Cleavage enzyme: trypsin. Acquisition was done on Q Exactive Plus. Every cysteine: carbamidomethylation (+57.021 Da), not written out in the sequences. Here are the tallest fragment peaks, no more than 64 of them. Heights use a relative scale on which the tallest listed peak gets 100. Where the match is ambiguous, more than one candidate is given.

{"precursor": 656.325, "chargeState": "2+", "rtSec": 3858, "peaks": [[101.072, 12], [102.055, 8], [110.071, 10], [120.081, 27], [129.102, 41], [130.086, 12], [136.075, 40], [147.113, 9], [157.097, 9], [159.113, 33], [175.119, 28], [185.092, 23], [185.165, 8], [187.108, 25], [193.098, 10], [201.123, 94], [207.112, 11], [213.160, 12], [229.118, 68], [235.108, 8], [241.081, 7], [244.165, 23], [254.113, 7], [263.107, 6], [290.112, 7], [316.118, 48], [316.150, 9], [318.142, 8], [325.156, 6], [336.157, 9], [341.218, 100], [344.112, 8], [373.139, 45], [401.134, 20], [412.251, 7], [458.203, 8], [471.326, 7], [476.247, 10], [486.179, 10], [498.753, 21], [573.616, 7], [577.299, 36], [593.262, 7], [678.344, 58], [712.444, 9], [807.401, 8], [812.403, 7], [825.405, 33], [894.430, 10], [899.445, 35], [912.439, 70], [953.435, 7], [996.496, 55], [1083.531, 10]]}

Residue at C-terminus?
Lysine, written K.

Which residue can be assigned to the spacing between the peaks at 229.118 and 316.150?
The residue mass of serine (S) is 87.032, which matches the gap of 87.032.

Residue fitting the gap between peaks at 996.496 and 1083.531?
The observed gap, 87.035, agrees with the residue mass of serine (S), 87.032.

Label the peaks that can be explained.
147.113 y1+ +K
244.165 y2+ +P
341.218 y3+ +P
412.251 y4+ +A
899.445 y9+
996.496 y10+ +P
498.753 y10++
1083.531 y11+ +S
229.118 b2+ +DL
316.150 b3+ +S
129.102 y1-H2O+
130.086 y1-NH3+
201.123 a2+
486.179 internal PSEGD
102.055 Imm-E

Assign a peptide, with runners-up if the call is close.
DLSPSEGDVAPPK
P(correct): 99%

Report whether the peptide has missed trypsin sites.
There are none.